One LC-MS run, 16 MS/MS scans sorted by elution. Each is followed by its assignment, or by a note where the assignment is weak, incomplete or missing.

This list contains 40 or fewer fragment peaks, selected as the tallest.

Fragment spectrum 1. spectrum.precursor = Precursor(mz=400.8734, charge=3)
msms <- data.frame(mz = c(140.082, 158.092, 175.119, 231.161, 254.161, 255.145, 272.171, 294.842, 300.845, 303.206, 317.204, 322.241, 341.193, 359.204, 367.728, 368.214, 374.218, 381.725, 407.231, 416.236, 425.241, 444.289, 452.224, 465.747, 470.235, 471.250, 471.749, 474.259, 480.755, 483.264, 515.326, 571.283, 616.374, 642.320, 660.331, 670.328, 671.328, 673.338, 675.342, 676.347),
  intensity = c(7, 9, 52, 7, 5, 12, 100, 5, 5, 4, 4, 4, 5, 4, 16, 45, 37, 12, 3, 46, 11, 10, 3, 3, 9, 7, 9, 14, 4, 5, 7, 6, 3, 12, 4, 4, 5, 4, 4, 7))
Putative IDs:
- [+304.2071]-RATES[+79.9663]PR 0.99
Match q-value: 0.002
What each peak is:
| m/z | ion |
|---|---|
| 158.092 | y1-17 |
| 175.119 | y1 |
| 231.161 | b1(2+) |
| 254.161 | y2-18 |
| 255.145 | y2-17 |
| 272.171 | y2 |
| 317.204 | b3(2+) |
| 341.193 | y3-98 |
| 368.214 | parent-98(3+) |
| 381.725 | b4(2+) |
| 416.236 | b5-98(2+) |
| 470.235 | y4-98 |
| 515.326 | b2-17 |
| 571.283 | y5-98 |
| 616.374 | b3-17 |
| 642.320 | y6-98 |

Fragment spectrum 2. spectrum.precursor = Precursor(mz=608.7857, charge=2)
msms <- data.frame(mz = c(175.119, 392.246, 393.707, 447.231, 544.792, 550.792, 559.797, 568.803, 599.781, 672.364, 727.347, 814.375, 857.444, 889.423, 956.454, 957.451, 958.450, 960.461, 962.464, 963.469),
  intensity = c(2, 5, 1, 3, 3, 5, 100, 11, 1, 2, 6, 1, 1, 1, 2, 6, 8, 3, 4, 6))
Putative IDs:
- [+304.2071]-SPGGS[+79.9663]GGASR 0.85
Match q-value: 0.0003
What each peak is:
| m/z | ion |
|---|---|
| 175.119 | y1 |
| 392.246 | b1 |
| 447.231 | y5 |
| 559.797 | parent-98(2+) |
| 599.781 | parent-18(2+) |
| 672.364 | b5-98 |
| 727.347 | y9-98 |
| 857.444 | b8-98 |

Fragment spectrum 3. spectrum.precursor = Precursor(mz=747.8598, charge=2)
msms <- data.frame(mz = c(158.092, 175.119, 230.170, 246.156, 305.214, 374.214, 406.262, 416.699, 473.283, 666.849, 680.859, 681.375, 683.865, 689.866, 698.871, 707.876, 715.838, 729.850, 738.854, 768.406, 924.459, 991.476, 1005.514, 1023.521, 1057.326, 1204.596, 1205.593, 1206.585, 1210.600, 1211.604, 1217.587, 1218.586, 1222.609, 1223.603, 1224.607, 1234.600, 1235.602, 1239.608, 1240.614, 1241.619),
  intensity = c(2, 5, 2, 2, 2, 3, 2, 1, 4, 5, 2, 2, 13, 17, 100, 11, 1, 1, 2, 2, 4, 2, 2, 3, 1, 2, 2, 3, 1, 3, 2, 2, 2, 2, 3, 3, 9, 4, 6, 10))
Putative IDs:
- [+304.2071]-TSTSSSS[+79.9663]VQAR 0.55
- [+304.2071]-TSTSSS[+79.9663]SVQAR 0.40
What each peak is, assuming the first:
| m/z | ion |
|---|---|
| 158.092 | y1-17 |
| 175.119 | y1 |
| 246.156 | y2 |
| 305.214 | whole tag |
| 374.214 | y3 |
| 406.262 | b1 |
| 473.283 | y4 |
| 681.375 | b4 |
| 698.871 | parent-98(2+) |
| 738.854 | parent-18(2+) |
| 768.406 | b5 |
| 924.459 | b7-98 |
| 991.476 | y10-98 |
| 1023.521 | b8-98 |

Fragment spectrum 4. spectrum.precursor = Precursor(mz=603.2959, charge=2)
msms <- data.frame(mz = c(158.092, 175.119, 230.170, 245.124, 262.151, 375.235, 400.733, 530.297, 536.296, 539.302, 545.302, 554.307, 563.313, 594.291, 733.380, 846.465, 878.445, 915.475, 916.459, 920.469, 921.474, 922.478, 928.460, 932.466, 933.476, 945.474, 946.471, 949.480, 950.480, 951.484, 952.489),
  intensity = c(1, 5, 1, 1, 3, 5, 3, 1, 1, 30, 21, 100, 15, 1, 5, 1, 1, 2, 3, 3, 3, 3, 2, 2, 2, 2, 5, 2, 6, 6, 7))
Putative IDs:
- [+304.2071]-GGGS[+79.9663]STLSR 0.50
- [+304.2071]-GGGSST[+79.9663]LSR 0.30
- [+304.2071]-GGGSS[+79.9663]TLSR 0.20
What each peak is, assuming the first:
| m/z | ion |
|---|---|
| 158.092 | y1-17 |
| 175.119 | y1 |
| 245.124 | y2-17 |
| 262.151 | y2 |
| 375.235 | y3 |
| 545.302 | b4-98 |
| 554.307 | parent-98(2+) |
| 563.313 | y5 |
| 594.291 | parent-18(2+) |
| 733.380 | b6-98 |
| 846.465 | b7-98 |

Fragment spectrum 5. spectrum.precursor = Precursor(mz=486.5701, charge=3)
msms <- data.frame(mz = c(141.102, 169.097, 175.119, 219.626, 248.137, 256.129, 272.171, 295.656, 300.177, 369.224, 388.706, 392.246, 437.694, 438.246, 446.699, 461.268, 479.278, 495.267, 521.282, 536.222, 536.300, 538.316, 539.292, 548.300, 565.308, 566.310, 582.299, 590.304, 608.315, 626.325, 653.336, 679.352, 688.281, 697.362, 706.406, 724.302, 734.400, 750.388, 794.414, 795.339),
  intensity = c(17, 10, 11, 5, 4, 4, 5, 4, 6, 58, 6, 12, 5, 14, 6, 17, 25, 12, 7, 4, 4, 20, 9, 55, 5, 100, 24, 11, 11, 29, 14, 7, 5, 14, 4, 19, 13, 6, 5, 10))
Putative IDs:
- [+304.2071]-SSSPASTS[+79.9663]PPR 0.99
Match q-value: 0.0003
What each peak is:
| m/z | ion |
|---|---|
| 141.102 | int(PA-28) |
| 169.097 | int(PA) |
| 175.119 | y1 |
| 219.626 | y4-98(2+) |
| 256.129 | int(SPA) |
| 272.171 | y2 |
| 369.224 | y3 |
| 392.246 | b1 |
| 437.694 | y8-18(2+) |
| 438.246 | y4-98 |
| 446.699 | y8(2+) |
| 461.268 | b2-18 |
| 479.278 | b2 |
| 536.222 | y4 |
| 538.316 | a3 |
| 539.292 | y5-98 |
| 548.300 | b3-18 |
| 566.310 | b3 |
| 626.325 | y6-98 |
| 697.362 | y7-98 |
| 706.406 | a5 |
| 724.302 | y6 |
| 734.400 | b5 |
| 794.414 | y8-98 |
| 795.339 | y7 |

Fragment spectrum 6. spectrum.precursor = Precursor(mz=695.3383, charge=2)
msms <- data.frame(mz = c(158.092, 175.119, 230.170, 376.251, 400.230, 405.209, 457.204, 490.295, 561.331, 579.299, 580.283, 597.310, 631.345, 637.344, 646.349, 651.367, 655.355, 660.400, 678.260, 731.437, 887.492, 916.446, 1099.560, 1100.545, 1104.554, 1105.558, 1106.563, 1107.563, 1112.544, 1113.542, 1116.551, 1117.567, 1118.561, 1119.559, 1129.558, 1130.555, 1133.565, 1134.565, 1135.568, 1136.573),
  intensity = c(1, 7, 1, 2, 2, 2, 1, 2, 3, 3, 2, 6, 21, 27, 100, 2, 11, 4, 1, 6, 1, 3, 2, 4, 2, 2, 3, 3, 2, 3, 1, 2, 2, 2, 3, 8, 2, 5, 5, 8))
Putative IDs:
- [+304.2071]-ANAVASS[+79.9663]TER 0.60
- [+304.2071]-ANAVAS[+79.9663]STER 0.40
What each peak is, assuming the first:
| m/z | ion |
|---|---|
| 158.092 | y1-17 |
| 175.119 | y1 |
| 376.251 | b1 |
| 405.209 | y3 |
| 490.295 | b2 |
| 561.331 | b3 |
| 646.349 | parent-98(2+) |
| 660.400 | b4 |
| 731.437 | b5 |
| 887.492 | b7-98 |
| 916.446 | y9-98 |

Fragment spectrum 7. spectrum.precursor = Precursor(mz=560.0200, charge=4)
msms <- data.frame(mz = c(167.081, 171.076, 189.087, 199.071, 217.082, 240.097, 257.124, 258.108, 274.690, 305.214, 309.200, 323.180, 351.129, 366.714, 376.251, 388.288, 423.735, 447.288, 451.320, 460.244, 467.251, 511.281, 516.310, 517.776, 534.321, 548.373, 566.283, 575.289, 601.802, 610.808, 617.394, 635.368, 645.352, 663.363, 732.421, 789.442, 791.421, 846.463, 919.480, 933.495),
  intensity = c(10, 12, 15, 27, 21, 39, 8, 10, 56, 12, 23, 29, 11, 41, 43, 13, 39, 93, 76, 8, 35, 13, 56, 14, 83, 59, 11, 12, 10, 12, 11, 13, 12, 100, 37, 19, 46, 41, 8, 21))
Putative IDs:
- [+304.2071]-AASEQQADTSGGDS[+79.9663]PK[+304.2071] 0.99
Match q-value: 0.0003
What each peak is:
| m/z | ion |
|---|---|
| 171.076 | int(TS-18) |
| 189.087 | int(TS) |
| 199.071 | int(SE-18) |
| 217.082 | int(SE) |
| 240.097 | int(EQ-18) |
| 257.124 | int(QQ) |
| 258.108 | int(EQ) |
| 274.690 | y2(2+) |
| 305.214 | whole tag |
| 309.200 | y3-98(2+) |
| 366.714 | y4-98(2+) |
| 376.251 | b1 |
| 423.735 | y6-98(2+) |
| 447.288 | b2 |
| 451.320 | y1 |
| 467.251 | y7-98(2+) |
| 516.310 | b3-18 |
| 517.776 | y8-98(2+) |
| 534.321 | b3 |
| 548.373 | y2 |
| 575.289 | y9-98(2+) |
| 610.808 | y10-98(2+) |
| 617.394 | y3-98 |
| 635.368 | a4 |
| 645.352 | b4-18 |
| 663.363 | b4 |
| 732.421 | y4-98 |
| 789.442 | y5-98 |
| 791.421 | b5 |
| 846.463 | y6-98 |
| 919.480 | b6 |
| 933.495 | y7-98 |

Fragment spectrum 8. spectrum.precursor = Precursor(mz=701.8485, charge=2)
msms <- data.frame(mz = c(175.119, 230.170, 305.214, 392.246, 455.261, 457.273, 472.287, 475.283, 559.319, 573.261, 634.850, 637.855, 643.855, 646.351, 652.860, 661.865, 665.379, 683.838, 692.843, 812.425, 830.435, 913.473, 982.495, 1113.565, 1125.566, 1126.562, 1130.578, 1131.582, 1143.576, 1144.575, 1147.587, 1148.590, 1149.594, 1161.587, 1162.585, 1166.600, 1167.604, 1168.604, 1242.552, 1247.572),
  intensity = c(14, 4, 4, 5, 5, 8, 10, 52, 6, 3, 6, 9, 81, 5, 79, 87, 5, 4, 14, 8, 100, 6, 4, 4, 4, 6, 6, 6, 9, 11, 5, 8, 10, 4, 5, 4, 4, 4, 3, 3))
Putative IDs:
- [+304.2071]-ST[+79.9663]PSSSPSLR 0.99
What each peak is:
| m/z | ion |
|---|---|
| 175.119 | y1 |
| 305.214 | whole tag |
| 392.246 | b1 |
| 455.261 | y4-17 |
| 472.287 | y4 |
| 475.283 | b2-98 |
| 559.319 | y5 |
| 573.261 | b2 |
| 646.351 | y6 |
| 652.860 | parent-98(2+) |
| 692.843 | parent-18(2+) |
| 812.425 | y8-18 |
| 830.435 | y8 |
| 913.473 | y9-98 |

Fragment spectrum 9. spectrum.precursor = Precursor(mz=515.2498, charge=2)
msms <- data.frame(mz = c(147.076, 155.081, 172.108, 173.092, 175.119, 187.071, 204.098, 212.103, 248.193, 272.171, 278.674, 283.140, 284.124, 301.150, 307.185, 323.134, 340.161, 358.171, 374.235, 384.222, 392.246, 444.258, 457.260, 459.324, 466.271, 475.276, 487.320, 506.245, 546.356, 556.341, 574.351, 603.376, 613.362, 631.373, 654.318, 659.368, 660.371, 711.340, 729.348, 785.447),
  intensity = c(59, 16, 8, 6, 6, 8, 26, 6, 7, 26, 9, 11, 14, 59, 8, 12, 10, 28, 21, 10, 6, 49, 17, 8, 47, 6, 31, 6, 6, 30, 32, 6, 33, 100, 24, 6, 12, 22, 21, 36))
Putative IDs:
- [+304.2071]-S[+79.9663]LSGPGQ 0.95
What each peak is:
| m/z | ion |
|---|---|
| 147.076 | y1 |
| 155.081 | int(GP) |
| 187.071 | y2-17 |
| 204.098 | y2 |
| 212.103 | int(GPG) |
| 283.140 | y3-18 |
| 284.124 | y3-17 |
| 301.150 | y3 |
| 340.161 | y4-18 |
| 358.171 | y4 |
| 487.320 | b2-98 |
| 506.245 | parent-18(2+) |
| 574.351 | b3-98 |
| 631.373 | b4-98 |
| 654.318 | b3-18 |
| 711.340 | b4-18 |
| 729.348 | b4 |
| 785.447 | b6-98 |

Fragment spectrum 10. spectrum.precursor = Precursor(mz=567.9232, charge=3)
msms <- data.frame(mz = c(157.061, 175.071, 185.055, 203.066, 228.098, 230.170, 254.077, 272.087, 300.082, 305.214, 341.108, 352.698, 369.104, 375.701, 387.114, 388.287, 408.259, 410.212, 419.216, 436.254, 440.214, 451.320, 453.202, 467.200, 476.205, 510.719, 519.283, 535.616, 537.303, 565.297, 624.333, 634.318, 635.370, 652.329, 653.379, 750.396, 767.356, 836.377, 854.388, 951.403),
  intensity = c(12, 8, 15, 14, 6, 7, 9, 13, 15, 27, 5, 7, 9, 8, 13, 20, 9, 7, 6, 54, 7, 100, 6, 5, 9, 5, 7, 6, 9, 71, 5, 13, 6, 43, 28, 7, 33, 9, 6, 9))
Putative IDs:
- [+304.2071]-MESDS[+79.9663]DSDK[+304.2071] 0.85
- [+304.2071]-MESDSDS[+79.9663]DK[+304.2071] 0.10
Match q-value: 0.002
What each peak is, assuming the first:
| m/z | ion |
|---|---|
| 175.071 | int(SD-28) |
| 185.055 | int(SD-18) |
| 203.066 | int(SD) |
| 305.214 | whole tag |
| 375.701 | y4-18(2+) |
| 408.259 | a1 |
| 419.216 | y5-98(2+) |
| 436.254 | b1 |
| 451.320 | y1 |
| 537.303 | a2 |
| 565.297 | b2 |
| 624.333 | a3 |
| 634.318 | b3-18 |
| 635.370 | y3-18 |
| 652.329 | b3 |
| 653.379 | y3 |
| 750.396 | y4-18 |
| 767.356 | b4 |
| 836.377 | b5-98 |
| 951.403 | b6-98 |

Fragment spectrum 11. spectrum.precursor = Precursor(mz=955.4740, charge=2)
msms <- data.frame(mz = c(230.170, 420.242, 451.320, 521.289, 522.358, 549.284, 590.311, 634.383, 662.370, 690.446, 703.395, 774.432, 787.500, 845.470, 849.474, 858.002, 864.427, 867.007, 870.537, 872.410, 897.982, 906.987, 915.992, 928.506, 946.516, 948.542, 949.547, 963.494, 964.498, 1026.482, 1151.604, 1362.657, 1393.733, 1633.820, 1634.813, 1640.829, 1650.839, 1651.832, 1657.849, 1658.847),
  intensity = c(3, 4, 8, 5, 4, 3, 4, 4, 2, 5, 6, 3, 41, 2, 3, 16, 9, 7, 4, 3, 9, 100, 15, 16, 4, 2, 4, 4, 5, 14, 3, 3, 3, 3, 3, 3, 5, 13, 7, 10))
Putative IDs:
- [+304.2071]-DELSDVSQGGS[+79.9663]K[+304.2071] 0.75
- [+304.2071]-DELSDVS[+79.9663]QGGSK[+304.2071] 0.15
What each peak is, assuming the first:
| m/z | ion |
|---|---|
| 420.242 | b1 |
| 451.320 | y1 |
| 521.289 | a2 |
| 549.284 | b2 |
| 662.370 | b3 |
| 849.474 | y6-98 |
| 864.427 | b5 |
| 948.542 | y7-98 |
| 963.494 | b6 |

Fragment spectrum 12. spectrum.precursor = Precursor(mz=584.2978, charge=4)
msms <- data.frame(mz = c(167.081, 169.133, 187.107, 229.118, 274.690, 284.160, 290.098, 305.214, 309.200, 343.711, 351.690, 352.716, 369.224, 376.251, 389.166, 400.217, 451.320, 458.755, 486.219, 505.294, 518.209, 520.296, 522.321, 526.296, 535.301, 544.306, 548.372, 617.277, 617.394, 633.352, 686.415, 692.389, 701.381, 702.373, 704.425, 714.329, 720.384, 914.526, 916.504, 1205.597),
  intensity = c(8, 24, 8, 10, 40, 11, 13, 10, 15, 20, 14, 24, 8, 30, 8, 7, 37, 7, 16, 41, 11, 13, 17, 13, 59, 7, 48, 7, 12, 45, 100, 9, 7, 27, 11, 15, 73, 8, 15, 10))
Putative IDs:
- [+304.2071]-AEQSPVSSDVEVSS[+79.9663]PK[+304.2071] 0.98
What each peak is:
| m/z | ion |
|---|---|
| 187.107 | int(VS) |
| 229.118 | int(VE) |
| 274.690 | y2(2+) |
| 284.160 | int(SPV) |
| 290.098 | int(SSD) |
| 305.214 | whole tag |
| 309.200 | y3-98(2+) |
| 352.716 | y4-98(2+) |
| 376.251 | b1 |
| 389.166 | int(VSSD) |
| 451.320 | y1 |
| 486.219 | int(PVSSD) |
| 505.294 | b2 |
| 548.372 | y2 |
| 617.394 | y3-98 |
| 633.352 | b3 |
| 692.389 | a4 |
| 702.373 | b4-18 |
| 704.425 | y4-98 |
| 720.384 | b4 |
| 916.504 | b6 |
| 1205.597 | b9 |

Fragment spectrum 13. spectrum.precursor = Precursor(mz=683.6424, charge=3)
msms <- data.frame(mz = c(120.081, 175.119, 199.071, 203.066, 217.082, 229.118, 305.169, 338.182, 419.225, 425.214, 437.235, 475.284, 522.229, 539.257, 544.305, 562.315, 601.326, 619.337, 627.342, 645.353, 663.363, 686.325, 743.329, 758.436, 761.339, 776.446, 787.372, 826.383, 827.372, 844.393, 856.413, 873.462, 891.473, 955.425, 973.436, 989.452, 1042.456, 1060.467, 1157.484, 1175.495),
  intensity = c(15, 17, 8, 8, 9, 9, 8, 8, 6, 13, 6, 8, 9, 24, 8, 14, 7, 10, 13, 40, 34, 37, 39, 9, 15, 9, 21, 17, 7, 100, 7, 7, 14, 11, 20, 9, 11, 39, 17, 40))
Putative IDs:
- [+304.2071]-TS[+79.9663]STLDSEGTFNSYR 0.70
- [+304.2071]-T[+79.9663]SSTLDSEGTFNSYR 0.25
- [+304.2071]-TSS[+79.9663]TLDSEGTFNSYR 0.05
What each peak is, assuming the first:
| m/z | ion |
|---|---|
| 120.081 | imm F |
| 175.119 | y1 |
| 199.071 | int(SE-18) |
| 203.066 | int(DS) |
| 217.082 | int(SE) |
| 229.118 | int(LD) |
| 338.182 | y2 |
| 425.214 | y3 |
| 475.284 | b2-98 |
| 522.229 | y4-17 |
| 539.257 | y4 |
| 562.315 | b3-98 |
| 663.363 | b4-98 |
| 686.325 | y5 |
| 743.329 | b4-18 |
| 761.339 | b4 |
| 776.446 | b5-98 |
| 787.372 | y6 |
| 826.383 | y7-18 |
| 827.372 | y7-17 |
| 844.393 | y7 |
| 856.413 | b5-18 |
| 891.473 | b6-98 |
| 955.425 | y8-18 |
| 973.436 | y8 |
| 989.452 | b6 |
| 1042.456 | y9-18 |
| 1060.467 | y9 |
| 1157.484 | y10-18 |
| 1175.495 | y10 |

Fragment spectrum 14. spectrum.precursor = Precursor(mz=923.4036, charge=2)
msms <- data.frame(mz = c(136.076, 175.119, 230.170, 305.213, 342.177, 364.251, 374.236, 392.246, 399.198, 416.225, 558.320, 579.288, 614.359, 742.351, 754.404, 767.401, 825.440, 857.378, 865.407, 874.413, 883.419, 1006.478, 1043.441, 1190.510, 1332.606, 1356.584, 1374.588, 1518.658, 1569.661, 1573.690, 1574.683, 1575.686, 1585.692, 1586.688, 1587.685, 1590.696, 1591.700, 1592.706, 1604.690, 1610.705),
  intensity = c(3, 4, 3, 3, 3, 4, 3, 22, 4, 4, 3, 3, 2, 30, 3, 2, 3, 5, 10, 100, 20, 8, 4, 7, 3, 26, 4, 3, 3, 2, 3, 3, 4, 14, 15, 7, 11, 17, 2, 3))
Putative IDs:
- [+304.2071]-SPS[+79.9663]FGEDYYGPSR 0.75
- [+304.2071]-S[+79.9663]PSFGEDYYGPSR 0.20
What each peak is, assuming the first:
| m/z | ion |
|---|---|
| 136.076 | imm Y |
| 175.119 | y1 |
| 305.213 | whole tag |
| 342.177 | y3-17 |
| 364.251 | a1 |
| 392.246 | b1 |
| 399.198 | y4-17 |
| 416.225 | y4 |
| 558.320 | b3-98 |
| 579.288 | y5 |
| 742.351 | y6 |
| 857.378 | y7 |
| 874.413 | parent-98(2+) |
| 1006.478 | b7-98 |
| 1043.441 | y9 |
| 1190.510 | y10 |
| 1332.606 | b9-98 |
| 1356.584 | y12-98 |

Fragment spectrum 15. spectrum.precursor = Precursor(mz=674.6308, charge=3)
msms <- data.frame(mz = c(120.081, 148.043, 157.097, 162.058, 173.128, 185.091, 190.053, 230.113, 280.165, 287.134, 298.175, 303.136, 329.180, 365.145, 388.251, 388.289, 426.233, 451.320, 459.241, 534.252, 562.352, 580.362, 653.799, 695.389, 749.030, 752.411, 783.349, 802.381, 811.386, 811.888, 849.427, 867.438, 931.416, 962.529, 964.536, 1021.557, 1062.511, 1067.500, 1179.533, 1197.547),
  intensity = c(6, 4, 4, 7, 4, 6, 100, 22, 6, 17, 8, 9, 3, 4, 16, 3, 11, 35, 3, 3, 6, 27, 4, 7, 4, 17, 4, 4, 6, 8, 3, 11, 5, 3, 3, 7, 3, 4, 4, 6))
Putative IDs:
- [+42.0106]-M[+15.9949]LPSLQES[+79.9663]MDGDEK[+304.2071] 0.95
What each peak is:
| m/z | ion |
|---|---|
| 157.097 | int(PS-28) |
| 162.058 | a1 |
| 185.091 | int(PS) |
| 190.053 | b1 |
| 280.165 | int(LPS-18) |
| 298.175 | int(LPS) |
| 303.136 | b2 |
| 329.180 | int(SLQ) |
| 426.233 | int(PSLQ) |
| 451.320 | y1 |
| 534.252 | y7-98(2+) |
| 562.352 | y2-18 |
| 580.362 | y2 |
| 695.389 | y3 |
| 752.411 | y4 |
| 811.386 | y12-98(2+) |
| 811.888 | y12-98(2+)+i |
| 849.427 | y5-18 |
| 867.438 | y5 |
| 1067.500 | y7-98 |

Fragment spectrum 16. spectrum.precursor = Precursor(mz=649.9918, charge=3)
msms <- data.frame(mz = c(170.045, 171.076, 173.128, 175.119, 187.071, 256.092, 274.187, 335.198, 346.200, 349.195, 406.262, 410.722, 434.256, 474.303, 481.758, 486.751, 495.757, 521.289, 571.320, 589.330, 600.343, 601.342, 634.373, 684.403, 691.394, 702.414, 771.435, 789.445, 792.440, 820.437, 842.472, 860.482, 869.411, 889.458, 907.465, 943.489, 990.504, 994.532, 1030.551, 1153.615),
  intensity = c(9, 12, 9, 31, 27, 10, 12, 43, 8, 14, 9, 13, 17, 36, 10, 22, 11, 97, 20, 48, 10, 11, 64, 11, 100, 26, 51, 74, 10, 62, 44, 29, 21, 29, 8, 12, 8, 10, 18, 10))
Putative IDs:
- [+304.2071]-TDLGESTAS[+79.9663]LDSIVR 0.45
- [+304.2071]-TDLGEST[+79.9663]ASLDSIVR 0.35
- [+304.2071]-TDLGES[+79.9663]TASLDSIVR 0.15
What each peak is, assuming the first:
| m/z | ion |
|---|---|
| 175.119 | y1 |
| 187.071 | int(GE) |
| 274.187 | y2 |
| 406.262 | b1 |
| 474.303 | y4 |
| 521.289 | b2 |
| 571.320 | y5-18 |
| 589.330 | y5 |
| 634.373 | b3 |
| 684.403 | y6-18 |
| 691.394 | b4 |
| 702.414 | y6 |
| 771.435 | y7-98 |
| 792.440 | a5 |
| 820.437 | b5 |
| 842.472 | y8-98 |
| 869.411 | y7 |
| 889.458 | b6-18 |
| 907.465 | b6 |
| 990.504 | b7-18 |
| 1030.551 | y10-98 |

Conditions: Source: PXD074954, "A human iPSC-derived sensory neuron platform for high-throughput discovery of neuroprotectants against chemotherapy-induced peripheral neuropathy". The sample comes from Homo sapiens. Recorded for this sample: run type: fraction series; extract: Fe-NTA phosphopeptide enrichment; fraction: 9. Proteolysis: trypsin. How were the spectra acquired? On Orbitrap Ascend, using HCD.